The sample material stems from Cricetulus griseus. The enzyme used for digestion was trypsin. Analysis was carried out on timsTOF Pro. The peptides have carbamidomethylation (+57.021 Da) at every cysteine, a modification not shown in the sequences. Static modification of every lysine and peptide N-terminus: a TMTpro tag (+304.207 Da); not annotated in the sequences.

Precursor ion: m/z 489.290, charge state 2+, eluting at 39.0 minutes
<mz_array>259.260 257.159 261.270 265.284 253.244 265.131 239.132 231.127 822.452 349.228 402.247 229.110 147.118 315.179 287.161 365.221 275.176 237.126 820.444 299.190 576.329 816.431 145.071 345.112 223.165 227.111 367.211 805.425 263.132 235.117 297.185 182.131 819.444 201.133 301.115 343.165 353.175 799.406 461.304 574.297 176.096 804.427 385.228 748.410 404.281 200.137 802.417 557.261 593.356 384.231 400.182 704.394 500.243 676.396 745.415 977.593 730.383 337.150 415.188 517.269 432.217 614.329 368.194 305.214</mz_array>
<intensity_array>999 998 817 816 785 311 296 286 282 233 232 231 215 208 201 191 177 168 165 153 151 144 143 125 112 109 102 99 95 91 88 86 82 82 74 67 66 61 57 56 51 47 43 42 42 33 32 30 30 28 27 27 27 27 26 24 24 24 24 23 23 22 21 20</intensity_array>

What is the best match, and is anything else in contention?
VGDAGVR
Assignment confidence: highly likely, 95%

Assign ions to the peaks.
* 257.16 = y2-NH3
* 305.21 = intact tag
* 402.25 = y4
* 404.28 = b1
* 461.30 = b2
* 500.24 = y5-NH3
* 517.27 = y5
* 557.26 = y6-NH3
* 574.30 = y6
* 576.33 = b3
* 676.40 = a5
* 704.39 = b5

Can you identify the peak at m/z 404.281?
At m/z 404.281 the ion is b1, which denotes the first residue (V), charge 1+.